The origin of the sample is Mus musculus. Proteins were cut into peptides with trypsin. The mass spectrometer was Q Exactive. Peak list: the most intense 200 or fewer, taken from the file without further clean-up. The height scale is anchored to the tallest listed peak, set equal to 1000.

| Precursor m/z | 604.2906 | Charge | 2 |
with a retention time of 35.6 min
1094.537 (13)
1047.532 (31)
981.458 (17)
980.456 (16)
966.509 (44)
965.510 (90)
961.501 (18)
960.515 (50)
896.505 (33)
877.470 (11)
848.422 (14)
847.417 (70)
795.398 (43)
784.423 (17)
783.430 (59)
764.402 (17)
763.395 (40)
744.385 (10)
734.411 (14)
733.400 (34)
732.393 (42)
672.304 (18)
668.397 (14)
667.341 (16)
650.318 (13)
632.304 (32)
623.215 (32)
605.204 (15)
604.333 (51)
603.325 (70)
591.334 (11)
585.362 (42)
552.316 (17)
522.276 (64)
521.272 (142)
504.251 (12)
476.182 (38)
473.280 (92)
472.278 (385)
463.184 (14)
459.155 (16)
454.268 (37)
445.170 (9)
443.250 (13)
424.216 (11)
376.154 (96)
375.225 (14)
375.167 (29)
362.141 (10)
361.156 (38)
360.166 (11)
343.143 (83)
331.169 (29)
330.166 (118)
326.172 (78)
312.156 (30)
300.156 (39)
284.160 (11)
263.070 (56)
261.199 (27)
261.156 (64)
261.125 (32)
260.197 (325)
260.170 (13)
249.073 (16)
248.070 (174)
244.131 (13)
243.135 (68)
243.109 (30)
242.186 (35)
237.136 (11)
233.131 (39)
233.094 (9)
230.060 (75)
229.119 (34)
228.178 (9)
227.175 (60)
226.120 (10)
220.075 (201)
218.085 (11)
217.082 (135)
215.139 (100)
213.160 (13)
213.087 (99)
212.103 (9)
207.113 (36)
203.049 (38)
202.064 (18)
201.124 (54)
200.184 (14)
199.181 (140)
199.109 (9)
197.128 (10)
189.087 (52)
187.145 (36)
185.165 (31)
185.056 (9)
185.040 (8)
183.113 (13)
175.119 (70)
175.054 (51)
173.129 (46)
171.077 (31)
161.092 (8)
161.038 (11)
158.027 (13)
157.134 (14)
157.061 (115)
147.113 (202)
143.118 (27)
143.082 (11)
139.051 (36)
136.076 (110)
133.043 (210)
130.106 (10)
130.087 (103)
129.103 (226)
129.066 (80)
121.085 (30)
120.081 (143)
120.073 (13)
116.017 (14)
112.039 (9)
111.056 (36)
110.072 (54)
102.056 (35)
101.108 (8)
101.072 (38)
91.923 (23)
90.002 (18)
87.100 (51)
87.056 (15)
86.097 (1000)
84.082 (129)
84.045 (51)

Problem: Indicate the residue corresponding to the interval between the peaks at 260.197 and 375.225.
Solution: The match is aspartate (D): gap 115.028, residue mass 115.027.

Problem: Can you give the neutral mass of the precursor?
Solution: In daltons, 1206.567, from (m/z − 1.00728) × 2.

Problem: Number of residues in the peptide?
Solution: Residue count: 10.

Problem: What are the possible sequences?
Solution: C[Carbamidomethyl]SLDM[Oxidation]IPDLK
Conf.: near certain, 99%

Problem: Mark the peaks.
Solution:
86.097 → immonium L/I
472.278 → y4
260.197 → y2
129.103 → y1-H2O
133.043 → a1
147.113 → y1
220.075 → a2
248.070 → b2
84.082 → immonium K-NH3
130.087 → y1-NH3
213.087 → PD internal
376.154 → LDM[Oxidation] internal
473.280 → y4 isotope
343.143 → b3-H2O
326.172 → IPD internal
230.060 → b2-H2O
847.417 → y7
783.430 → y7-CH4SO
263.070 → DM[Oxidation] internal
201.124 → SL internal
87.100 → immonium L/I isotope
960.515 → y8
173.129 → SL-CO internal
732.393 → y6
585.362 → y5
233.131 → M[Oxidation]I-CO internal
476.182 → b4
361.156 → b3
454.268 → y4-H2O
242.186 → y2-H2O
229.119 → LD internal
733.400 → y6 isotope
896.505 → y8-CH4SO
623.215 → b5
261.125 → M[Oxidation]I internal
1047.532 → y9
261.199 → y2 isotope
672.304 → b6-CH4SO
249.073 → b2 isotope
463.184 → SLDM[Oxidation] internal
668.397 → y6-CH4SO
375.225 → y3
848.422 → y7 isotope
183.113 → SL-H2O internal
424.216 → y7^2
130.106 → y1-H2O isotope
101.108 → immonium K